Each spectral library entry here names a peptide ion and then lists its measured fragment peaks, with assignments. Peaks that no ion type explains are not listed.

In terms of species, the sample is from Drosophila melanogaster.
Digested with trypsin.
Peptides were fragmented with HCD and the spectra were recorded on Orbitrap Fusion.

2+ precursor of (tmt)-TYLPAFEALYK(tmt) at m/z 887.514
120.0809	9	imm F
230.1703	64	whole tag
303.2229	13	a1
331.2179	46	b1
376.2758	36	y1
445.2083	10	int(PAFE)
466.2864	25	a2
476.2708	11	b2-H2O
494.2813	100	b2
516.2458	14	int(PAFEA)
539.3394	41	y2
579.3709	33	a3
607.3658	74	b3
629.3298	9	int(PAFEAL)
652.4238	20	y3
723.4611	24	y4
775.4560	15	b5
852.5040	12	y5
999.5726	11	y6
1051.5677	12	b7
1122.6044	11	b8
1167.6620	51	y8
Certainty: 99%